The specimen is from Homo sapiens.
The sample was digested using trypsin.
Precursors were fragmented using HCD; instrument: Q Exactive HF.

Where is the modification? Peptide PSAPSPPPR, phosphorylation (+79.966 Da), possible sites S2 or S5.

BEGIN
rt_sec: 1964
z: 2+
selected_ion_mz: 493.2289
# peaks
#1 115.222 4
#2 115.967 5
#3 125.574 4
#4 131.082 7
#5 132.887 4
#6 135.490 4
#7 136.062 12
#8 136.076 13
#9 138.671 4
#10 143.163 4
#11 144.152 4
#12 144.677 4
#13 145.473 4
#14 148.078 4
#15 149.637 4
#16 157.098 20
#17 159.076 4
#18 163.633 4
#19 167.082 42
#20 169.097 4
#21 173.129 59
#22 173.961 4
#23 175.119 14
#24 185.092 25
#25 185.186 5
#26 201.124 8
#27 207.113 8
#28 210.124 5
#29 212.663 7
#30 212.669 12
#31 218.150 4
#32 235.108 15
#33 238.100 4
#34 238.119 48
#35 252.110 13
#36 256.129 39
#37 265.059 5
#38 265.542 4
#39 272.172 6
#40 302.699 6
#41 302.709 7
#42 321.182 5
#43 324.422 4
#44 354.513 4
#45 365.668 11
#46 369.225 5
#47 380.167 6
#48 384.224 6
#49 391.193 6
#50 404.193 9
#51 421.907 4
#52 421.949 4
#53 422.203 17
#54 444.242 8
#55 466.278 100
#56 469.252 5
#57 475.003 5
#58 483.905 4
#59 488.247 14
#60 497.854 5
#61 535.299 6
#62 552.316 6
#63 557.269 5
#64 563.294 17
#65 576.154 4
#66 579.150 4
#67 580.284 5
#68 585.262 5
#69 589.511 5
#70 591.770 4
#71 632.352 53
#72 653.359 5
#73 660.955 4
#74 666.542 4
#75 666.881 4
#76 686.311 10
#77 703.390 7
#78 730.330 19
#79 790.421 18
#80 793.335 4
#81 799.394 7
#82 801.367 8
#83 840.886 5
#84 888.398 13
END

The modification lies on S5, hence PSAPS(+79.97)PPPR. The observation of b2 at 185.092, b3 at 256.129 and y6 at 730.330 is consistent with S5 and inconsistent with S2.

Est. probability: 0.99
Annotated peaks: 175.119 -> y1 +R | 272.172 -> y2 +P | 369.225 -> y3 +P | 466.278 -> y4 +P | 730.330 -> y6 +PS(+79.97) | 365.668 -> y6^2 | 801.367 -> y7 +A | 888.398 -> y8 +S | 185.092 -> b2 +PS | 256.129 -> b3 +A | 535.299 -> y5-98 | 632.352 -> y6-98 | 703.390 -> y7-98 | 790.421 -> y8-98 | 167.082 -> b2-18 | 238.119 -> b3-18 | 422.203 -> b5-98 | 793.335 -> b8-18 | 157.098 -> a2 | 444.242 -> precursor-98^2 | 131.082 -> int SA-28 | 159.076 -> int SA | 169.097 -> int AP | 265.059 -> int PS(+79.97)